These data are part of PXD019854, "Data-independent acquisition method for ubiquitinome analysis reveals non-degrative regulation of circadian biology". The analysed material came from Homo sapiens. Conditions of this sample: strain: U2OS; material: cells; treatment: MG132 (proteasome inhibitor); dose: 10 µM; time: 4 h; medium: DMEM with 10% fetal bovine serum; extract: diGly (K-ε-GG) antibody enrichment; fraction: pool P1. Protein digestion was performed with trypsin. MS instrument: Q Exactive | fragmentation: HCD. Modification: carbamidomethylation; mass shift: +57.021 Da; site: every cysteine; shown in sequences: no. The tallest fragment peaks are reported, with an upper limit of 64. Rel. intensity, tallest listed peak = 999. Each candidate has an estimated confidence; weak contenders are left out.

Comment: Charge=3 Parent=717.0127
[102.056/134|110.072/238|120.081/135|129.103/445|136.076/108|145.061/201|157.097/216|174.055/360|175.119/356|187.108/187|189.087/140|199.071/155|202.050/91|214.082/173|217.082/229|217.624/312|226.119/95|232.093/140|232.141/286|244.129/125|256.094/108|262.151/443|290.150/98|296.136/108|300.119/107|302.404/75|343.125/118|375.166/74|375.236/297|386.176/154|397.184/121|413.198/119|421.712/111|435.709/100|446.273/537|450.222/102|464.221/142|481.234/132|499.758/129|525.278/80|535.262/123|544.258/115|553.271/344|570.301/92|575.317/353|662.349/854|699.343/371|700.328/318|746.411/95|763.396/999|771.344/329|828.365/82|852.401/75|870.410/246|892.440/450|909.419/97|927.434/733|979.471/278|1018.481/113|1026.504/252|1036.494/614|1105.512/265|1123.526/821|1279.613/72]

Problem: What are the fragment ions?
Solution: y1 175.119, y2 262.151, y3 375.236, y4 446.273, y5 575.317, y6 662.349, y7 763.396, y8 892.440, y9 979.471, y10 1036.494, y11 1123.526, y13 1279.613, b3 296.136, b4 397.184, b6 553.271, b7 771.344, b7^2 386.176, b8 870.410, b8^2 435.709, b9 927.434, b9^2 464.221, b10 1026.504, y9-18^2 481.234, y10-18 1018.481, y11-18 1105.512, b6-18 535.262, b8-18 852.401, b9-18 909.419, a6 525.278, int. GV-28 129.103, int. SG 145.061, int. GV 157.097, int. VS 187.108, int. TS 189.087, int. SE-18 199.071, int. SGS-18 214.082, int. SE 217.082, int. GVS-18 226.119, int. SGS 232.093, int. GVS 244.129, int. GVW[+31.9898] 375.166, imm E 102.056, imm H 110.072

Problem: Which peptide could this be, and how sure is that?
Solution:
1. GTHTGVW[+31.9898]VGVSGSETSEALSR | 90%

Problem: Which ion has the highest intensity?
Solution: Ion: y7. m/z: 763.396. Corresponds to the last 7 residues (TSEALSR), charge 1+.

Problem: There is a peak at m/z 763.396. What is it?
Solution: The ion observed at m/z 763.396 is y7. It represents the last 7 residues (TSEALSR), charge 1+.

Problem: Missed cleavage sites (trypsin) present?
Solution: No missed cleavages.